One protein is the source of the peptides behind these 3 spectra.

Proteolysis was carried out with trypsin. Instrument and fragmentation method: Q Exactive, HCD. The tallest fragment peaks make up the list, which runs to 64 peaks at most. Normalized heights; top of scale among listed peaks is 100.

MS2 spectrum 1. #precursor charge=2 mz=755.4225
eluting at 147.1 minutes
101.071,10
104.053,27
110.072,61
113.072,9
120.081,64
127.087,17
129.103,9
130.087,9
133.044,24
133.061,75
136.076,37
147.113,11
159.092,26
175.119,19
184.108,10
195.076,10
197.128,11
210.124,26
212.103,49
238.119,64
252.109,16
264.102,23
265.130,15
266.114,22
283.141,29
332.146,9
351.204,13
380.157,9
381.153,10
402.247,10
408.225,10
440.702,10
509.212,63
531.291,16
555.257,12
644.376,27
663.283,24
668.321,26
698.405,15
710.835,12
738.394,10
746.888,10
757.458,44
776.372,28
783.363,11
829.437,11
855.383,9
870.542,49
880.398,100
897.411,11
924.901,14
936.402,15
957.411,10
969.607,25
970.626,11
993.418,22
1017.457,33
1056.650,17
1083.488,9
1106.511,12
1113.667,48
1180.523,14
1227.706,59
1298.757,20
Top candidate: NPANGSVILLENLR, confident, 99%
What each peak is: {"y1": 175.119, "a2": 184.108, "b2-NH3": 195.076, "b2": 212.103, "b3-H2O": 265.130, "b3-NH3": 266.114, "b3": 283.141, "b4-NH3": 380.157, "y3": 402.247, "y4": 531.291, "y5": 644.376, "y13++": 698.405, "y6": 757.458, "y7": 870.542, "y8": 969.607, "y9": 1056.650, "y10": 1113.667, "y11": 1227.706, "y12": 1298.757}

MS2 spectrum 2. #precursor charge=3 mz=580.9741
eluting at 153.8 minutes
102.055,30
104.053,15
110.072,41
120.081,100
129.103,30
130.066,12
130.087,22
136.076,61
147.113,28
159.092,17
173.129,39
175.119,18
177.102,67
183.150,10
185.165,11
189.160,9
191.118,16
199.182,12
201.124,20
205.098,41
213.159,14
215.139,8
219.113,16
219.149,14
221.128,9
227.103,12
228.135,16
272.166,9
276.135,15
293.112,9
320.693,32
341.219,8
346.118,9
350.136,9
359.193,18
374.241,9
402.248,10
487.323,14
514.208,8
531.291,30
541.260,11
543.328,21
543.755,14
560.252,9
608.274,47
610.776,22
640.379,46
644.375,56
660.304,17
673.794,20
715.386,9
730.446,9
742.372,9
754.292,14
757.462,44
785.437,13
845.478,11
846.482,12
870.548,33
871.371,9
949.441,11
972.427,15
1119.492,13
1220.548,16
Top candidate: C(+57.02)ANPANGSVILLENLR, confident, 99%
What each peak is: {"E immonium": 102.055, "y1": 175.119, "b3": 346.118, "y3": 402.248, "b5": 514.208, "y4": 531.291, "y5": 644.375, "b8-H2O": 754.292, "y6": 757.462, "y7": 870.548, "b9": 871.371}

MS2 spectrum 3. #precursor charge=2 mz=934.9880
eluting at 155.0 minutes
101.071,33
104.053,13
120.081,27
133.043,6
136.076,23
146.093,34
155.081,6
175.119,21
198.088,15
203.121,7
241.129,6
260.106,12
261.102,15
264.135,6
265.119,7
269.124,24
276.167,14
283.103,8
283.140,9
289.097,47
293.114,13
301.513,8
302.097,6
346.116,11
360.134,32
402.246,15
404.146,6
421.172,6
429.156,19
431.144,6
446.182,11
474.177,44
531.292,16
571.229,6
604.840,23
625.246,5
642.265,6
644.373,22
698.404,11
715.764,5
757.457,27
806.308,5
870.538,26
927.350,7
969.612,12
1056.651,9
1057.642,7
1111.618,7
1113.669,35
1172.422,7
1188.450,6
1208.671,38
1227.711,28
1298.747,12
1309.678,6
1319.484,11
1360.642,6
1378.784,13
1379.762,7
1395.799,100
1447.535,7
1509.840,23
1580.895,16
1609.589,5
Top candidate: (+57.02)-AC(+57.02)ANPANGSVILLENLR, probable, 90%
What each peak is: {"a1": 101.071, "C(cam) immonium": 133.043, "y1": 175.119, "a2": 261.102, "internal ANP": 283.140, "b2": 289.097, "internal C(+57.02)AN": 346.116, "b3": 360.134, "y3": 402.246, "a4": 446.182, "b4": 474.177, "y4": 531.292, "b5": 571.229, "b6-NH3": 625.246, "b6": 642.265, "y5": 644.373, "y13++": 698.404, "y6": 757.457, "y7": 870.538, "y8": 969.612, "y9": 1056.651, "y10": 1113.669, "y11": 1227.711, "y12": 1298.747, "y13-NH3": 1378.784, "y13": 1395.799, "y14": 1509.840, "y15": 1580.895}

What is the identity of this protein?
Phosphoglycerate kinase (PGK, P51903, Gallus gallus).

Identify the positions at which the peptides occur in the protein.
ACANPANGSVILLENLR (107-123), CANPANGSVILLENLR (108-123), NPANGSVILLENLR (110-123).

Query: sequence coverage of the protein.
Covered residues: 17/417 (4%).